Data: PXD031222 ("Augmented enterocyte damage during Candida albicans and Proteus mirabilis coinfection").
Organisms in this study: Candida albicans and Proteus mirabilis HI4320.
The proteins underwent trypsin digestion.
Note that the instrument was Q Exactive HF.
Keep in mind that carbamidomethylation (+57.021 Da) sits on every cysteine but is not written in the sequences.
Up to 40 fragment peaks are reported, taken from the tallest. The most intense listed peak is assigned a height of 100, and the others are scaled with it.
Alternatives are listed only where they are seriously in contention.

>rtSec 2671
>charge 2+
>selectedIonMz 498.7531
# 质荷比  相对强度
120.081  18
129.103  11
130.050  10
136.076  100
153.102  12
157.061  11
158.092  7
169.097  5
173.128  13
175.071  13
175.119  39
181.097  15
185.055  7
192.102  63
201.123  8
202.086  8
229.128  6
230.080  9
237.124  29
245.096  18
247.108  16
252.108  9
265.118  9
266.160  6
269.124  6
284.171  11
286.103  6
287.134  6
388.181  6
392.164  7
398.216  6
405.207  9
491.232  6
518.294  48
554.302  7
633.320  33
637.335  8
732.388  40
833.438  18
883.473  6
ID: YTVDLTER (99%)
Calculated monoisotopic mass: 995.4924 Da
Mass error: -0.7 ppm
Backbone bonds with an ion: 6 of 7
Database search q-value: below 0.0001
Taxon: Proteus mirabilis
Measured neutral mass: 995.492 Da
Residues whose order the peaks leave open: T6-E7
Interpreted peaks: 136.076 is Imm-Y, 158.092 is y1-NH3, 173.128 is TV-CO internal, 175.119 is y1, 201.123 is TV internal, 237.124 is a2, 247.108 is b2-H2O, 265.118 is b2, 287.134 is y2-NH3, 388.181 is y3-NH3, 405.207 is y3, 518.294 is y4, 633.320 is y5, 732.388 is y6, 833.438 is y7